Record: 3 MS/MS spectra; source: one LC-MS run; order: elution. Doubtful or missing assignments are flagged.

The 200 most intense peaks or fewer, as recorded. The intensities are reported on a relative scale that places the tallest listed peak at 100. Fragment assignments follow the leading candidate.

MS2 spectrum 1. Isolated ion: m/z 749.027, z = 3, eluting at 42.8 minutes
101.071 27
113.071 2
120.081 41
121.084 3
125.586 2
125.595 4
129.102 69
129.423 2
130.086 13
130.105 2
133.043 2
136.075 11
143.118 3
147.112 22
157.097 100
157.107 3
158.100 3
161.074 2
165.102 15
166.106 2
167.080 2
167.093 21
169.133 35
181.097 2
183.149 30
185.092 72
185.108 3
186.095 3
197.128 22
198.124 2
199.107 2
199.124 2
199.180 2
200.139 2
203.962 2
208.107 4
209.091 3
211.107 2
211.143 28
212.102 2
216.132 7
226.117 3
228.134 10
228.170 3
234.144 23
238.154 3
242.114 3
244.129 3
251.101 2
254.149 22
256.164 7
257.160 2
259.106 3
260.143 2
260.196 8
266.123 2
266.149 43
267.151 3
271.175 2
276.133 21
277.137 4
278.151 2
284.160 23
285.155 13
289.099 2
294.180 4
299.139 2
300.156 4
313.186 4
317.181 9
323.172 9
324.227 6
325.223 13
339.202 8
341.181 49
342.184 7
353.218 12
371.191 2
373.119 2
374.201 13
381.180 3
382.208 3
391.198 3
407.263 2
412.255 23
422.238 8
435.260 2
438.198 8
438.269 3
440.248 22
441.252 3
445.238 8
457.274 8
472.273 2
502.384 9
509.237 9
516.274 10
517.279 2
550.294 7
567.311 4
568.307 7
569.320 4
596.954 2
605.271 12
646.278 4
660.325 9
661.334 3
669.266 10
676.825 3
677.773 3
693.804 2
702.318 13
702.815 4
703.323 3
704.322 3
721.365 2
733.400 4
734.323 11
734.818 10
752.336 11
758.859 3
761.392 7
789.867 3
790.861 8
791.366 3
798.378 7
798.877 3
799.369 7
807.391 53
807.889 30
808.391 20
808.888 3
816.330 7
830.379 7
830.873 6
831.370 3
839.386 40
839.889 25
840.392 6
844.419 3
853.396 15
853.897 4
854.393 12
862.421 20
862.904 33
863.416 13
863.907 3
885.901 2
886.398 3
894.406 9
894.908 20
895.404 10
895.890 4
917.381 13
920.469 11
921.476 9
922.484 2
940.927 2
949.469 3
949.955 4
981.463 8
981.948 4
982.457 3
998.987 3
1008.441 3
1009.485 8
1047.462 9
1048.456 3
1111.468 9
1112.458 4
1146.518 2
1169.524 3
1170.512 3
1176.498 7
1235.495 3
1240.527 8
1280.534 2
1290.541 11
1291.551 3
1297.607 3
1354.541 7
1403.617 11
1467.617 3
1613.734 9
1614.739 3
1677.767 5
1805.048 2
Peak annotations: immonium Q at 101.071, immonium F at 120.081, immonium F isotope at 121.084, y(1)-H2O at 129.102, y(1)-NH3 at 130.086, y(1)-H2O isotope at 130.105, immonium C(cam) at 133.043, y(1) at 147.112, a(2) at 157.097, a(2) isotope at 158.100, b(2)-H2O at 167.080, int PV-CO at 169.133, int PI-CO at 183.149, b(2) at 185.092, b(2) isotope at 186.095, int PV at 197.128, int QP-CO at 198.124, int VQ-CO at 200.139, int PI at 211.143, y(2)-H2O at 216.132, int QP at 226.117, int VQ at 228.134, y(2) at 234.144, int PVG at 254.149, a(3) at 256.164, b(3)-H2O at 266.149, b(3)-H2O isotope at 267.151, b(3) at 284.160, int GVQ at 285.155, a(4) at 313.186, y(3)-CH4SO at 317.181, b(4)-H2O at 323.172, int PIL at 324.227, int QPI at 339.202, b(4) at 341.181, b(4) isotope at 342.184, int PVGV at 353.218, y(4)-CH4SO at 374.201, y(3) at 381.180, int GVQP at 382.208, a(5) at 412.255, b(5)-H2O at 422.238, y(4) at 438.198, int VQPI at 438.269, b(5) at 440.248, b(5) isotope at 441.252, y(5)-CH4SO at 445.238, y(5) at 509.237, b(6)-H2O at 550.294, int PILNE at 567.311, b(6) at 568.307, y(6)-CH4SO at 605.271, y(6) at 669.266, y(11)^2 at 677.773, y(12)-CH4SO^2 at 702.318, y(12)-CH4SO^2 isotope at 702.815, y(12)-CH4SO^2 2nd isotope at 703.323, y(12)^2 at 734.323, y(7)-CH4SO at 752.336, y(13)-CH4SO^2 at 758.859, int PILNEH(cam) at 761.392, y(13)^2 at 790.861, y(13)^2 isotope at 791.366, y(14)-CH4SO^2 at 807.391, y(14)-CH4SO^2 isotope at 807.889, y(14)-CH4SO^2 2nd isotope at 808.391, y(14)-CH4SO^2 3rd isotope at 808.888, y(7) at 816.330, y(14)-H2O^2 at 830.379, y(14)^2 at 839.386, y(14)^2 isotope at 839.889, y(14)^2 2nd isotope at 840.392, y(15)-H2O^2 at 894.406, y(15)-NH3^2 at 894.908, y(15)-NH3^2 isotope at 895.404, y(8) at 917.381, y(17)^2 at 981.463, y(9)-CH4SO at 1047.462, y(9)-CH4SO isotope at 1048.456, y(9) at 1111.468, y(11)-CH4SO at 1290.541, y(11)-CH4SO isotope at 1291.551, y(11) at 1354.541, y(14) at 1677.767
Hits:
  SPVGVQPILNEH(cam)TFC(cam)AGM(ox)SK	very likely
Chemical formula: C96H153N27O31S2 | Matched intensity: 71% | Cleavages seen: 17 of 19 | Protein match: Haptoglobin (HP, P00738) | Residues: 326-345 | Organism: Homo sapiens | Observed mass: 2244.059 Da

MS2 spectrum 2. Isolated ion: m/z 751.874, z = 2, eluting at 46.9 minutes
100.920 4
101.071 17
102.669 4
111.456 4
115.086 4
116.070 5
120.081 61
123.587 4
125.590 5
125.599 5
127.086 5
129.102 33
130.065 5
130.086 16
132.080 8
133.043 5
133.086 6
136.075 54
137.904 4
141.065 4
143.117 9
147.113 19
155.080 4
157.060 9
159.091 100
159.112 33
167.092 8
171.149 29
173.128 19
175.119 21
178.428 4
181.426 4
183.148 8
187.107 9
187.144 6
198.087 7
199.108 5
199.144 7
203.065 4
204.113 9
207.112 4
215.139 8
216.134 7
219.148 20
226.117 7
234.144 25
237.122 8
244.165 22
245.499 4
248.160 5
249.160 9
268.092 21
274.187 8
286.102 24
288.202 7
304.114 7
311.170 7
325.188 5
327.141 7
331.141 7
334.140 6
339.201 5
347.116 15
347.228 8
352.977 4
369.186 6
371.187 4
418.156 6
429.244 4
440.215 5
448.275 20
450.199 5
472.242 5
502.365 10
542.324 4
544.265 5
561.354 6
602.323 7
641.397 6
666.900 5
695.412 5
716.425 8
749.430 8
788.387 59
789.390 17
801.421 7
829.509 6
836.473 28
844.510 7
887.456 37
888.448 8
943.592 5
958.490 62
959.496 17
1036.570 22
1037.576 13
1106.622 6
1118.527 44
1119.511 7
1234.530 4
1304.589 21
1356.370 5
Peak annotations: immonium Q at 101.071, immonium C(cam) at 133.043, immonium W at 159.091, a(2) at 171.149, y(1) at 175.119, b(2) at 199.144, y(2) at 288.202, int C(cam)AV at 331.141, int WC(cam)A at 418.156, y(4) at 602.323, y(6) at 788.387, y(6) isotope at 789.390, y(7) at 887.456, y(8) at 958.490, y(8) isotope at 959.496, y(9) at 1118.527, y(10) at 1304.589
Hits:
  VVWC(cam)AVGEQE(cam)LR	likely
Observed mass: 1501.733 Da

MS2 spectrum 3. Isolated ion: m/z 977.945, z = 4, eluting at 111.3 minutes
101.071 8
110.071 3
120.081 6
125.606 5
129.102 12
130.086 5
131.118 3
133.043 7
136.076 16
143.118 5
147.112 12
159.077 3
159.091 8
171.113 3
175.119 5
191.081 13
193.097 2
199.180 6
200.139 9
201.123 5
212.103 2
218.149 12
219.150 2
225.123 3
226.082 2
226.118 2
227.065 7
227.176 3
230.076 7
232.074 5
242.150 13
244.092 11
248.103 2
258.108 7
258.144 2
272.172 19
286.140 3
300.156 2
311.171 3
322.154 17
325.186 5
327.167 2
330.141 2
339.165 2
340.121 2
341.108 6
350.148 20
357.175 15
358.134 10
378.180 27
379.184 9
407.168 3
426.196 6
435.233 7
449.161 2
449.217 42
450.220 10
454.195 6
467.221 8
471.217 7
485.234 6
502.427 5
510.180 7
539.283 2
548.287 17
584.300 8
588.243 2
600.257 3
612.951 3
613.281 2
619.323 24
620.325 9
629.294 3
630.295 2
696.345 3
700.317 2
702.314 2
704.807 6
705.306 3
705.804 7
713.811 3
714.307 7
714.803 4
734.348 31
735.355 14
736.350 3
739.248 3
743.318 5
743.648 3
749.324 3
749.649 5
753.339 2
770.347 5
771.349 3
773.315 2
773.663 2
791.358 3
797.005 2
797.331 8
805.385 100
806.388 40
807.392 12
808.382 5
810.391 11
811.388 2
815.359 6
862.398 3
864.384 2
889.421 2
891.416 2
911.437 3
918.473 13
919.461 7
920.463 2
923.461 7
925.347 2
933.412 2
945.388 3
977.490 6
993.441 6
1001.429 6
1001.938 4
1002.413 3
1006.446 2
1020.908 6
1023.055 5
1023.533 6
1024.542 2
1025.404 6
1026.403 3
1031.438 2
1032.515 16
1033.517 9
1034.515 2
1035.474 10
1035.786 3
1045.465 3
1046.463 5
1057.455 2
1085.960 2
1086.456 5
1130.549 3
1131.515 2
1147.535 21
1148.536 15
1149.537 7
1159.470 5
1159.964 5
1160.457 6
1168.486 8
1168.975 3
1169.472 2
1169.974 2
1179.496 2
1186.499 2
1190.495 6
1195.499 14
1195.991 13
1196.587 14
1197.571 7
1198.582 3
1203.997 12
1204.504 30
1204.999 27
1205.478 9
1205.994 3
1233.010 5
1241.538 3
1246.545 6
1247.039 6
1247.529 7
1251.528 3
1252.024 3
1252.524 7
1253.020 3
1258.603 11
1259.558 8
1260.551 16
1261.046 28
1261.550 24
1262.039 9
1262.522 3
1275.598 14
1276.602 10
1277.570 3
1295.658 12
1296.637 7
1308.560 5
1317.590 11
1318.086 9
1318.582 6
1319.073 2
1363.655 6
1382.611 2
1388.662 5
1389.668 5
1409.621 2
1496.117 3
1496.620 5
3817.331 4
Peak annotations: no ion series assigned
Hits: no confident match
Observed mass: 3907.751 Da

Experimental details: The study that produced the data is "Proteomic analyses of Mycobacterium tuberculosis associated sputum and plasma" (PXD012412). Organisms in this study: Mycobacterium tuberculosis and Homo sapiens. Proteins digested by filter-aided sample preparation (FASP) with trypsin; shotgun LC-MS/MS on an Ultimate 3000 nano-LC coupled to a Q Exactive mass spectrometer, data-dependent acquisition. Sample details: extract: FASP tryptic digest. Digestion of the proteins employed trypsin. Peptides were fragmented with HCD and the spectra were recorded on Q Exactive.